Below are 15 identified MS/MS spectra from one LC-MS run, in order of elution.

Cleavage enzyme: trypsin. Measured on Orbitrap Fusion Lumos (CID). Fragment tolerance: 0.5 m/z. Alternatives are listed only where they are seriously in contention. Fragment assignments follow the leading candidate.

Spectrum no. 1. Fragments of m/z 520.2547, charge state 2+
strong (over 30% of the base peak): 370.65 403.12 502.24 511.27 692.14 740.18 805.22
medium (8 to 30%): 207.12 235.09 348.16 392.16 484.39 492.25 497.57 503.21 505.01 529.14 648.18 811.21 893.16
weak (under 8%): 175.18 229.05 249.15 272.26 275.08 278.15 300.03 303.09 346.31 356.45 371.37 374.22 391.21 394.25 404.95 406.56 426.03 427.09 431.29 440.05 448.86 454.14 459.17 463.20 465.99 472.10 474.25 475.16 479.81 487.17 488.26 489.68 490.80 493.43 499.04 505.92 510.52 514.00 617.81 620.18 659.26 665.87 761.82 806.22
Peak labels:
ion	m/z
y2	278.15
y3	392.16
y4	529.14
y5	692.14
y6	805.22
y6^2	403.12
b2	235.09
b3	348.16
b5	648.18
b7	893.16
a2	207.12
precursor-H2O^2	511.27
y6 iso1	806.22
Possible sequences:
#1 AYLYHNMK - very strong
Modified residues: none
Cleavages seen: 6 of 7
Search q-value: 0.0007
Order not fixed by the main ion series: A1-Y2

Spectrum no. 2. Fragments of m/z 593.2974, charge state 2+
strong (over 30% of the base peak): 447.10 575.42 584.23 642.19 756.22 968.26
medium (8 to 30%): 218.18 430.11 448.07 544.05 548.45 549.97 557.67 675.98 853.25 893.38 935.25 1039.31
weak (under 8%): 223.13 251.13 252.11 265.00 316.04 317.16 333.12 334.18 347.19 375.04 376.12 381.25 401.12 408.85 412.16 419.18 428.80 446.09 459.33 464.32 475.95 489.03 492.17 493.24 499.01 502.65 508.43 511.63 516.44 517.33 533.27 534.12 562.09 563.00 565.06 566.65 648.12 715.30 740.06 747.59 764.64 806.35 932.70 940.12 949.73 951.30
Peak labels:
ion	m/z
y2	218.18
y3	333.12
y4	446.09
y6	642.19
y7	756.22
y8	893.38
y8^2	447.10
b3	430.11
b4	544.05
b7	853.25
b8	968.26
b9	1039.31
y3-NH3	316.04
b8-NH3	951.30
a2	265.00
precursor-H2O^2	584.23
Possible sequences:
#1 YEHNPVLDAK - very strong
Modified residues: none
Cleavages seen: 7 of 9
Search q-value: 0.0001
Order not fixed by the main ion series: Y1-E2, P5-V6

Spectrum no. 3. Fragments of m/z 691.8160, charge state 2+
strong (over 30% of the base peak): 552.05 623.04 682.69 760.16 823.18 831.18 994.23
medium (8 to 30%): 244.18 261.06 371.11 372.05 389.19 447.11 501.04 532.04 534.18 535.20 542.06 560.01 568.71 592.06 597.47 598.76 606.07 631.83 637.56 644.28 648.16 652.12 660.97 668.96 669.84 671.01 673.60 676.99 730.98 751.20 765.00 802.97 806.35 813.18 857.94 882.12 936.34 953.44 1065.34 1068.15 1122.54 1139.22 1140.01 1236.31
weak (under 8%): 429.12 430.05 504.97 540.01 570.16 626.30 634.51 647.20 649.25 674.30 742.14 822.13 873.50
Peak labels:
ion	m/z
y4	504.97
y5	652.12
y6	751.20
y7	882.12
y8	953.44
y9	1068.15
y10	1139.22
y10^2	570.16
y11^2	634.51
b5	501.04
b7	730.98
b11	1236.31
y8-NH3	936.34
precursor-H2O^2	682.69
Possible sequences:
#1 NEADAMVFQTEK - very strong
Modified residues: none
Cleavages seen: 9 of 11
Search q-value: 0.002
Order not fixed by the main ion series: Q9-E11

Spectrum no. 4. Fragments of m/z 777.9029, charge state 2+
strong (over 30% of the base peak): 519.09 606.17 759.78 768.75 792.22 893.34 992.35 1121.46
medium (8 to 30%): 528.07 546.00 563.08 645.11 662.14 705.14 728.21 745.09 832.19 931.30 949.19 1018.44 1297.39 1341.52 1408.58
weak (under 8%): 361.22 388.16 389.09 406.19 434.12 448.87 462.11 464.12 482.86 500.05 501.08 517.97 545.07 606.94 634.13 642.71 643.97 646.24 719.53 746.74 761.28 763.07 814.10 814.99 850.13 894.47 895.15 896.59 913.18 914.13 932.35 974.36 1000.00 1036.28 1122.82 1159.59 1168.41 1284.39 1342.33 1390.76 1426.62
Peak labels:
ion	m/z
y3	361.22
y4	462.11
y5	519.09
y6	606.17
y7	705.14
y8	792.22
y9	893.34
y10	992.35
y11	1121.46
y12^2	642.71
y13	1341.52
y14^2	728.21
b4	434.12
b5	563.08
b6	662.14
b7	763.07
b8	850.13
b9	949.19
b10	1036.28
b14	1408.58
y10-H2O	974.36
b5-H2O	545.07
b5-NH3	546.00
b6-NH3	645.11
b7-H2O	745.09
b8-H2O	832.19
b9-H2O	931.30
b10-H2O	1018.44
a4	406.19
a6	634.13
precursor-H2O^2	768.75
b6-NH3 iso1	646.24
y9 iso1	894.47
y13 iso1	1342.33
Possible sequences:
#1 VNGYEVTSVSGTTIK - very strong
Modified residues: none
Cleavages seen: 13 of 14
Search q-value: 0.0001
Order not fixed by the main ion series: T13-I14

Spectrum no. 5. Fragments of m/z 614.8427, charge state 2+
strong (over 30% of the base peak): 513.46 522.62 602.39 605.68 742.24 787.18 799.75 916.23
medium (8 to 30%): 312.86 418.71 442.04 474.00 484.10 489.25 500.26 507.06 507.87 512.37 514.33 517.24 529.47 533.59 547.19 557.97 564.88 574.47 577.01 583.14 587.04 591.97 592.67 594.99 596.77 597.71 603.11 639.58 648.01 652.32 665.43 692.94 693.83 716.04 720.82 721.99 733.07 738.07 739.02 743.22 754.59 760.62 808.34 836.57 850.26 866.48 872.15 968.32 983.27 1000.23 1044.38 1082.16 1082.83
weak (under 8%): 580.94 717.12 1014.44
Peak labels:
ion	m/z
y4	474.00
y5	587.04
y6	716.04
y7	787.18
y8	916.23
y9	1044.38
y9^2	522.62
b3	312.86
b4	442.04
b9	983.27
b10	1082.16
b7-NH3	738.07
precursor-H2O^2	605.68
y6 iso1	717.12
Possible sequences:
#1 IAQEAELDLVK - very strong
Modified residues: none
Cleavages seen: 8 of 10
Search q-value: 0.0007
Order not fixed by the main ion series: I1-A2, D8-L9

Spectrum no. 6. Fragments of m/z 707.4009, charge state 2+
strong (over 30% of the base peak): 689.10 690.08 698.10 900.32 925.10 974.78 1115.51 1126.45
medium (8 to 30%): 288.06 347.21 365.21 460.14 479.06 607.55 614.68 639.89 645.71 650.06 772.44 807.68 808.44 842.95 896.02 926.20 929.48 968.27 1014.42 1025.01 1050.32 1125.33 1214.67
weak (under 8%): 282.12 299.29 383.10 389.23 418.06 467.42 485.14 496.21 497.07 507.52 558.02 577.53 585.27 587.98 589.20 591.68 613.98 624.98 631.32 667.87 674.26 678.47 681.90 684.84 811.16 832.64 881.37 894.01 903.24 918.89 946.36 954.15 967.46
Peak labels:
ion	m/z
y3	347.21
y4	460.14
y6	674.26
y8	900.32
y9	1014.42
y10	1115.51
y11	1214.67
b3-NH3	282.12
b4-NH3	383.10
b5-H2O	496.21
b10-NH3	1050.32
precursor-H2O^2	698.10
Possible sequences:
#1 QAVTNPETIISIK - very strong
Modified residues: none
Cleavages seen: 7 of 12
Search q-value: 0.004
Order not fixed by the main ion series: Q1-A2, P6-E7, T8-I9, S11-K13

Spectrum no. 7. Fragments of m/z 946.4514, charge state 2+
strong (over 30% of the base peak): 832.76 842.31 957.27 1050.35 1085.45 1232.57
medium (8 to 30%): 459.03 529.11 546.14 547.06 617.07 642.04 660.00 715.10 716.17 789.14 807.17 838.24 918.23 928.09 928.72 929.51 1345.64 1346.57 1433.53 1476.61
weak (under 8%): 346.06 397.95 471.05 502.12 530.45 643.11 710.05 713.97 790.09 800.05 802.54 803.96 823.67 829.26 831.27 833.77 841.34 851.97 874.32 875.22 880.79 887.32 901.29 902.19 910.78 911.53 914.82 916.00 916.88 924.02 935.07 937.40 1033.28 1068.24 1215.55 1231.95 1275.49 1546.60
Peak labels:
ion	m/z
y3	346.06
y4	459.03
y5	546.14
y6	617.07
y8	842.31
y9	957.27
y10	1085.45
y11	1232.57
y12	1345.64
y13	1476.61
y15^2	838.24
b6	660.00
b7	807.17
b9	1050.35
b11	1275.49
b13	1433.53
b14	1546.60
y10-NH3	1068.24
y11-NH3	1215.55
b4-H2O	397.95
b6-H2O	642.04
b7-H2O	789.14
b8-NH3	918.23
b9-NH3	1033.28
b5-H2O or y5-NH3	529.11
precursor-H2O^2	937.40
Possible sequences:
#1 SEAQMIFQDPQASLNGR - very strong
Modified residues: none
Cleavages seen: 11 of 16
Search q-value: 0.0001
Order not fixed by the main ion series: S1-E2, A3-Q4, P10-Q11, N15-R17

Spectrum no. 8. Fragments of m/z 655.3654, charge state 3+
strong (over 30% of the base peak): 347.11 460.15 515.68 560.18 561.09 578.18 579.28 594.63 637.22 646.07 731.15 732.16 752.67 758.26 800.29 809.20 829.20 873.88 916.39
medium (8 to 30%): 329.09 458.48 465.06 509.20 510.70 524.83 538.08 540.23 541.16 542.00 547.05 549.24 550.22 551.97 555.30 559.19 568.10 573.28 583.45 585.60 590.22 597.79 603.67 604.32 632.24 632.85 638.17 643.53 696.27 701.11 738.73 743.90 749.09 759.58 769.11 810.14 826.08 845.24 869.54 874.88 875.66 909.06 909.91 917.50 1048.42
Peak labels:
ion	m/z
y3	347.11
y4	460.15
y5	573.28
y7	758.26
y9	916.39
y11^2	551.97
y18^2	869.54
b11	1048.42
b11^2	524.83
b13^2	603.67
b14^2	632.24
b15^2	696.27
b16^2	752.67
b17^2	809.20
b18^2	873.88
b19^2	909.91
y3-H2O	329.09
b11-H2O^2	515.68
b16-H2O^2	743.90
a6	549.24
b6-H2O or b12-H2O^2	559.19
y9 iso1	917.50
Possible sequences:
#1 ILAAHAGLDSVSAGQLIEAK - very strong
Modified residues: none
Cleavages seen: 10 of 19
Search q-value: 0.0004
Order not fixed by the main ion series: A3-D9, S10-V11, S12-A13

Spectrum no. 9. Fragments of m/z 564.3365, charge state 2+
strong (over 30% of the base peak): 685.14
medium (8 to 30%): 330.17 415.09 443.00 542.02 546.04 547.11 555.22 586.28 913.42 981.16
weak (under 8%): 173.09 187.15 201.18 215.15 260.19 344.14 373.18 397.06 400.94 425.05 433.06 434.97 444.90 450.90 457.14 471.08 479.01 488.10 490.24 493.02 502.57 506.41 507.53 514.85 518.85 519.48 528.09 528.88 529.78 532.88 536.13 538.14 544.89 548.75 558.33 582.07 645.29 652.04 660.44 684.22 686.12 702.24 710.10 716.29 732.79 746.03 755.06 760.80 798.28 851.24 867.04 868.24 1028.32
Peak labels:
ion	m/z
y2	260.19
y3	373.18
y5	586.28
y6	685.14
y7	798.28
y8	913.42
y9	1028.32
b3	330.17
b4	443.00
b5	542.02
b8	868.24
b9	981.16
b4-H2O	425.05
b8-NH3	851.24
a4	415.09
precursor-H2O^2	555.22
y6 iso1	686.12
Possible sequences:
#1 VDDIVNVIIK - very strong
Modified residues: none
Cleavages seen: 8 of 9
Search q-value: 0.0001
Order not fixed by the main ion series: N6-V7

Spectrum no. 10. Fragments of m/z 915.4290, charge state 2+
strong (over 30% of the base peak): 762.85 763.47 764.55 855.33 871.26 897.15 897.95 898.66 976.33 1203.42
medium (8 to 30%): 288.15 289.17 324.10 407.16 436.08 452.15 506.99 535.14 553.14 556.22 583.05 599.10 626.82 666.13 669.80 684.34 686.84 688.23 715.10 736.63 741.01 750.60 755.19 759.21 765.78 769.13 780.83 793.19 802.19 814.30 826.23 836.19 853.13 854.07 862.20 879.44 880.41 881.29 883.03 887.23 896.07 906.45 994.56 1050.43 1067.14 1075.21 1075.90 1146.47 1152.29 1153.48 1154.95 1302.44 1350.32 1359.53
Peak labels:
ion	m/z
y4	436.08
y5	535.14
y6	762.85
y7	862.20
y8	976.33
y9	1075.21
y10	1146.47
y11	1203.42
y12	1302.44
y13	1359.53
b6	684.34
b7	755.19
b2-H2O	324.10
b6-H2O	666.13
b8-H2O	836.19
b10-NH3	1050.43
a5	599.10
precursor-H2O^2	906.45
Possible sequences:
#1 LC[Nethylmaleimide]EGVGAVNVC[Nethylmaleimide]VSSSR - very strong
Modified residues: N-ethylmaleimide on C2 and N-ethylmaleimide on C11
Cleavages seen: 10 of 15
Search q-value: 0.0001
Order not fixed by the main ion series: L1-E3, S13-R16

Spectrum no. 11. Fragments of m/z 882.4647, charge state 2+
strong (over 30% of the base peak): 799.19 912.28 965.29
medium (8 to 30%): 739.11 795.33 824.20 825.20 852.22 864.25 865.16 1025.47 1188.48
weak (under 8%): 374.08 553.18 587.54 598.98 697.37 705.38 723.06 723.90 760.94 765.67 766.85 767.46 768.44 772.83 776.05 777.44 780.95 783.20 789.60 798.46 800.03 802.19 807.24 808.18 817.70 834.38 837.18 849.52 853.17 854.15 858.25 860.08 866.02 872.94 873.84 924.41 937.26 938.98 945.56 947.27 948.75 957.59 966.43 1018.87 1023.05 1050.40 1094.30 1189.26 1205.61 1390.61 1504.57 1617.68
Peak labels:
ion	m/z
y3	374.08
y7	799.19
y8	912.28
y9	1025.47
y10	1188.48
b6	739.11
b7	852.22
b8	965.29
b12	1390.61
b13	1504.57
b14	1617.68
b8-H2O	947.27
a7	824.20
y7 iso1	800.03
b7 iso1	853.17
b8 iso1	966.43
Possible sequences:
#1 FVAEEYILPDNVNIK - very strong
Modified residues: none
Cleavages seen: 7 of 14
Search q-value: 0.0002
Order not fixed by the main ion series: F1-E5, P9-V12

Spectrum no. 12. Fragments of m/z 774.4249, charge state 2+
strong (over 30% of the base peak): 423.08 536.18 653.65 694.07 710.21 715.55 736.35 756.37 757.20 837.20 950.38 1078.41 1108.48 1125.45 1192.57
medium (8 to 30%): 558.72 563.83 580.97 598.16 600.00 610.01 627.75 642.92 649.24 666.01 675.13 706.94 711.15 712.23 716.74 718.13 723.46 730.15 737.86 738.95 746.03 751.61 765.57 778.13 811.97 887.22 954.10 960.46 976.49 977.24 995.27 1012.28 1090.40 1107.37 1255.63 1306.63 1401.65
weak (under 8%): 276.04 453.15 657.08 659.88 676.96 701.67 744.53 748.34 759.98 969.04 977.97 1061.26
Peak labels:
ion	m/z
y2	276.04
y3	423.08
y4	536.18
y5	649.24
y6	736.35
y7	837.20
y8	950.38
y9	1078.41
y10	1192.57
y11	1306.63
y11^2	653.65
y12^2	710.21
y13^2	746.03
b6	598.16
b10	1012.28
b11	1125.45
b13	1401.65
y9-NH3	1061.26
b5-NH3	453.15
b6-NH3	580.97
b10-NH3	995.27
b11-H2O	1107.37
b11-NH3	1108.48
b12-NH3	1255.63
precursor-H2O^2	765.57
Possible sequences:
#1 GALNNQITSLIFEK - very strong
Modified residues: none
Cleavages seen: 13 of 13
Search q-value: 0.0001
Order not fixed by the main ion series: none

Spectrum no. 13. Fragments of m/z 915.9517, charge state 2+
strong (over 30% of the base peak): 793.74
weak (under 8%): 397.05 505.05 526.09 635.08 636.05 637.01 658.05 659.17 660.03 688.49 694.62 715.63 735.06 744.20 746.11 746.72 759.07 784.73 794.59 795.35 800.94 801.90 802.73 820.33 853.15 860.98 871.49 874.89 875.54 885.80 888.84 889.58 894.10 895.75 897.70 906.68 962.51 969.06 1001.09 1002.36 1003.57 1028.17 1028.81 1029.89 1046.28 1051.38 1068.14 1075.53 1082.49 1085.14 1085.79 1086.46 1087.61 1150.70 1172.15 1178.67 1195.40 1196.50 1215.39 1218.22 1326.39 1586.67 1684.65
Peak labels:
ion	m/z
y8	875.54
y9	962.51
y14	1586.67
y14^2	793.74
b10-NH3	1196.50
Possible sequences:
#1 MIPAC[Nethylmaleimide]DLSEQISLASK - strong
Modified residues: N-ethylmaleimide on C5
Cleavages seen: 3 of 15
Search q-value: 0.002
Order not fixed by the main ion series: M1-I2, P3-L7, E9-K16

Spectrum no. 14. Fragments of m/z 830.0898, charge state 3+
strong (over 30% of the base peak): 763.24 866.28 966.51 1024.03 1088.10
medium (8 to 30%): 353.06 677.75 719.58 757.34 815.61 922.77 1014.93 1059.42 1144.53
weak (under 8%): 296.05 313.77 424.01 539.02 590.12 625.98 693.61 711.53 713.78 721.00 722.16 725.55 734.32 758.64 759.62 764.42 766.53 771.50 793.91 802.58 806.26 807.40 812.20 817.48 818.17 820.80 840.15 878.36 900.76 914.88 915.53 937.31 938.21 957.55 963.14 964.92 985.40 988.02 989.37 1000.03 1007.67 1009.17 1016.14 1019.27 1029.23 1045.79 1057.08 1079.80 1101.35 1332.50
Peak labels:
ion	m/z
y13^2	677.75
y14^2	734.32
y15^2	815.61
y16^2	866.28
y17^2	922.77
y18^2	966.51
y19^2	1024.03
y20^2	1059.42
y21^2	1088.10
y22^2	1144.53
b8	757.34
y19-H2O^2	1014.93
b4-H2O	353.06
Possible sequences:
#1 EAIGADSLTYLSQTGLVEAIGHDK - strong
Modified residues: none
Cleavages seen: 10 of 23
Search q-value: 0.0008
Order not fixed by the main ion series: E1-A2, S12-K24

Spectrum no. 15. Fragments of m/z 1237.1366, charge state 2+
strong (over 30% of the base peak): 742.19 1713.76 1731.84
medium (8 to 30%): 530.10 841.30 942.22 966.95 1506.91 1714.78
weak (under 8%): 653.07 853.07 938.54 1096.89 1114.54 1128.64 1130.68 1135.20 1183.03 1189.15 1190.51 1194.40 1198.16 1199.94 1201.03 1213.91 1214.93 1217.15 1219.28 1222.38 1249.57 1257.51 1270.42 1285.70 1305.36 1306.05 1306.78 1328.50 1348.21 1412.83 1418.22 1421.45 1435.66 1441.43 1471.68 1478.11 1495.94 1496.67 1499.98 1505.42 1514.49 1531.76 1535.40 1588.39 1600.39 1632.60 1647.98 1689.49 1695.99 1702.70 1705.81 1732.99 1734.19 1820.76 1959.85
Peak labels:
ion	m/z
y5	530.10
y7	742.19
y8	841.30
y9	942.22
y12	1257.51
y13	1328.50
y16	1702.70
y19	1959.85
b16	1632.60
b17	1731.84
b15-NH3	1514.49
b17-H2O	1713.76
b17-H2O iso1	1714.78
b17 iso1	1732.99
Possible sequences:
#1 NVQTAGSLNFIASEVTVPDANGLR - strong
Modified residues: none
Cleavages seen: 8 of 23
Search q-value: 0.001
Order not fixed by the main ion series: N1-A5, G6-L8, N9-I11, S13-V15, P18-D19, A20-R24